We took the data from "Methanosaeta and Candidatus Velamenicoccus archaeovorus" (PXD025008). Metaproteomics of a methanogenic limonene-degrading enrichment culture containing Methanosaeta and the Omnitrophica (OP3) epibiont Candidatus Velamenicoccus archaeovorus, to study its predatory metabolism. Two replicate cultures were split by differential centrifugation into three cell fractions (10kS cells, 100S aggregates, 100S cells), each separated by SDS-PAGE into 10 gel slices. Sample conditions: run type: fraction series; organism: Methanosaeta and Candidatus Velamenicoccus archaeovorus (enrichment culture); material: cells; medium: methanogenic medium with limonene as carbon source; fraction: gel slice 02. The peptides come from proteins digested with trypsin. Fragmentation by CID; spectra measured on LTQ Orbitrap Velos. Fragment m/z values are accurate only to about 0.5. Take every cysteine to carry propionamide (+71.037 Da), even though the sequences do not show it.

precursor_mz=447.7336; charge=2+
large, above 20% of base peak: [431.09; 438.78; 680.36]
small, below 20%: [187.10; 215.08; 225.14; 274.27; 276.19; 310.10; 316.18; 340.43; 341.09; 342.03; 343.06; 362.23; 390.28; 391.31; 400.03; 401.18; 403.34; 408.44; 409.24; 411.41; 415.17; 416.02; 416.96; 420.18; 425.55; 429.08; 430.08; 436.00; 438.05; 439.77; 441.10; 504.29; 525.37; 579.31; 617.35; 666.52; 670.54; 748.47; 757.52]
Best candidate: TLTETAMK
Posterior probability: 90%
Modified residues: none | Calculated mass: 893.4528 Da | Precursor error: -0.2 ppm | Backbone bonds with an ion: 3 of 7
What each peak is: 579.31 y(5)+ | 680.36 y(6)+ | 215.08 b(2)+ | 617.35 b(6)+ | 187.10 a(2)+ | 438.78 prec-H2O++